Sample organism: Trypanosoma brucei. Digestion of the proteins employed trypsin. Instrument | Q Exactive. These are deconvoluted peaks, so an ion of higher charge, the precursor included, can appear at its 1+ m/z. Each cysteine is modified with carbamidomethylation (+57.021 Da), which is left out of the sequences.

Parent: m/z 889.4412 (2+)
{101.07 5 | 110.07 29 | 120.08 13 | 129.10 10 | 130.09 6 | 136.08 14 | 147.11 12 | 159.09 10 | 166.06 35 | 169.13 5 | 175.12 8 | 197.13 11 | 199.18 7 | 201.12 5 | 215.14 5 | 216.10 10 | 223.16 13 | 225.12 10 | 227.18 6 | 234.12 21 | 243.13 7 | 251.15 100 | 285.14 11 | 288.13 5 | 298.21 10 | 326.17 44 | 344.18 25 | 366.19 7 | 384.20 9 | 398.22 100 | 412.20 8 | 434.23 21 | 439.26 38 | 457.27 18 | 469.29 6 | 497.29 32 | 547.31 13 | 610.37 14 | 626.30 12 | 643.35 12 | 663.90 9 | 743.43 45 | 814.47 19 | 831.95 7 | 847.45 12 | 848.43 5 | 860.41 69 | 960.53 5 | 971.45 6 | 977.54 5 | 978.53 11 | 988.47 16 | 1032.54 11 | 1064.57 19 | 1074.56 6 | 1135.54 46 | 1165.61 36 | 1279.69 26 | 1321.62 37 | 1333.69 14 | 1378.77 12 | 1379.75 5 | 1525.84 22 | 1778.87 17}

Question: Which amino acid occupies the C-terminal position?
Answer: That is arginine (R).

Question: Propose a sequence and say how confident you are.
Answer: {"[Acetyl]-SLTLWFQPHHENAR": 0.99}

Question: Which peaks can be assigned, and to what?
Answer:
101.07	Q immonium
110.07	H immonium
120.08	F immonium
159.09	W immonium
175.12	y1
215.14	a2
225.12	b2-H2O
243.13	b2
326.17	b3-H2O
344.18	b3
439.26	b4-H2O
457.27	b4
626.30	y5
643.35	b5
860.41	y7
971.45	y8-NH3
988.47	y8
1135.54	y9
1321.62	y10

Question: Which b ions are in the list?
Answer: b2, b3, b4 and b5.

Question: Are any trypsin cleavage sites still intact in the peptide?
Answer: No missed cleavages.

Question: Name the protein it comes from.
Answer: Elongation factor 1 gamma, putative (Tb11.01.4750, Q382L7), residues 130 to 143; it is shared, with other genes numbering 1.

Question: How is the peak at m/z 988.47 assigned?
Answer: The peak at m/z 988.47 comes from y8, that is, the last 8 residues (QPHHENAR), charge 1+.